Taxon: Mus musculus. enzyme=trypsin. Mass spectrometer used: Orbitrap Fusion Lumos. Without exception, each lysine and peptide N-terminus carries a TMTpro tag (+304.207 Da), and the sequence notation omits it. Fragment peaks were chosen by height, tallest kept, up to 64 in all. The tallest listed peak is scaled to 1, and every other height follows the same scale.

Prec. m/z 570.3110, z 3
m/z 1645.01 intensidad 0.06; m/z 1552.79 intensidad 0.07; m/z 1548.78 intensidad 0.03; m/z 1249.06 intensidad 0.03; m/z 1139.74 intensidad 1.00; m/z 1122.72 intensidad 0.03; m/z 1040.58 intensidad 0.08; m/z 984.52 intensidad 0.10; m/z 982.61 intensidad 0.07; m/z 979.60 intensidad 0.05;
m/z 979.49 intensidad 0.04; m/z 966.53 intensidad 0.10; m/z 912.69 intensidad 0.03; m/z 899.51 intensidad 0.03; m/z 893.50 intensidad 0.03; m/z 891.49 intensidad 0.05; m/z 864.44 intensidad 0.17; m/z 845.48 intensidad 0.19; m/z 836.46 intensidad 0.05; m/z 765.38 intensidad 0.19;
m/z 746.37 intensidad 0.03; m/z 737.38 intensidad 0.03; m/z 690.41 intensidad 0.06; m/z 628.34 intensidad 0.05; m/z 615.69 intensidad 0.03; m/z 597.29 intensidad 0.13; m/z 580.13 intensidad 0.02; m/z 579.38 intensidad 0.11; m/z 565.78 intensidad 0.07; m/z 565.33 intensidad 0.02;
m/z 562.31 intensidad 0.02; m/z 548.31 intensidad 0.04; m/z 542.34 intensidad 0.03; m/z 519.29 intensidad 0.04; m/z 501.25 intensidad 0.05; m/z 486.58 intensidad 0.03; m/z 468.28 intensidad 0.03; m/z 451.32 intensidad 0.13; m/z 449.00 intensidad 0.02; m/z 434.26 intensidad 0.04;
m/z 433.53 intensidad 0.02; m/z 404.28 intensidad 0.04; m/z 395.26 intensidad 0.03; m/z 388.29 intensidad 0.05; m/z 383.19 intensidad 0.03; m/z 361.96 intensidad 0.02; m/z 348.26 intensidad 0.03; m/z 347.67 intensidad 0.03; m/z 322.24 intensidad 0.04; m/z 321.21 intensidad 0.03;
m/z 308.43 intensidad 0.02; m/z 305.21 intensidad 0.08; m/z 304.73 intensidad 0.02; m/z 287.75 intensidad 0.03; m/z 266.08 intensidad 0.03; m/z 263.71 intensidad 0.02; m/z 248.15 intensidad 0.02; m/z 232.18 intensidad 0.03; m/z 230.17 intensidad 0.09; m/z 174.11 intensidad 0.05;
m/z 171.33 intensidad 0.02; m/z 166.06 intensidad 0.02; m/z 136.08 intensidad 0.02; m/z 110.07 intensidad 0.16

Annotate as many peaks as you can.
110.07 imm(H), 305.21 tag ion, 434.26 b1, 451.32 y1, 501.25 b6²⁺, 548.31 y7-NH3²⁺, 565.78 b7²⁺, 579.38 y2, 597.29 b2, 690.41 y3-H2O, 737.38 a4, 765.38 b4, 845.48 y4, 864.44 b5

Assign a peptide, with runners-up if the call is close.
EM(diox)PAVHEQK
Confidence: 90%

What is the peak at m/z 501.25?
The peak at m/z 501.25 belongs to b6²⁺, i.e. the first 6 residues (EMPAVH), charge 2+.

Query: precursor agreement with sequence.
Calculation gives m/z 570.3110, hence an error of 0.0 ppm.